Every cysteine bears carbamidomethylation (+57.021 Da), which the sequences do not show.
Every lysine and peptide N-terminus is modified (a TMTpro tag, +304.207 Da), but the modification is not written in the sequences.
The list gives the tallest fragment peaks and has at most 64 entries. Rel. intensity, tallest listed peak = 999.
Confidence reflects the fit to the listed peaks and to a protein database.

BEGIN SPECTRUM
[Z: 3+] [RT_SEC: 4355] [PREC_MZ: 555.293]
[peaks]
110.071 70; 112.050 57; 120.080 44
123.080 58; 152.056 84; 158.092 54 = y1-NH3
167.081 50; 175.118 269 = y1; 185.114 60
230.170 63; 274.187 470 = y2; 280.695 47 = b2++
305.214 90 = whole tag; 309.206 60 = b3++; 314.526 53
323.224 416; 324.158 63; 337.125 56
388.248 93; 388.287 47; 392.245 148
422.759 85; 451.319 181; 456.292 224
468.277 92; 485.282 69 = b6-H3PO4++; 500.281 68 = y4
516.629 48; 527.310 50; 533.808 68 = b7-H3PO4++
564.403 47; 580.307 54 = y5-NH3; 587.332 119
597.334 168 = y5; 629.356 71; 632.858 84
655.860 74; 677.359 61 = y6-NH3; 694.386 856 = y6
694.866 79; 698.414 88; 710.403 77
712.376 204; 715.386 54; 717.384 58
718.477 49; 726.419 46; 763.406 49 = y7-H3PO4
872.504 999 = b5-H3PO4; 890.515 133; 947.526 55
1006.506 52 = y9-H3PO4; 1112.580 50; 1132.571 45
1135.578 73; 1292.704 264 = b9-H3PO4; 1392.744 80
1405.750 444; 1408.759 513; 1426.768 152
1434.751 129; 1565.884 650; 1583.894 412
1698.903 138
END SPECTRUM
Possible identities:
#1 VRGWS(+79.97)PPPEVR (99%)
Modified residues: phosphorylation on S5 | Calculated monoisotopic mass: 1662.8568 Da | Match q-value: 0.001 | Measured neutral mass: 1662.857 Da

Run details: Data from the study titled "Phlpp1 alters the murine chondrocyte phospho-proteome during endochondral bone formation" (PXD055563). Organism(s): Mus musculus. The sample: material: chondrocytes; extract: phosphopeptide enriched (Fe-NTA); fraction: 01. For digestion, trypsin was used. Spectra from Orbitrap Fusion Lumos.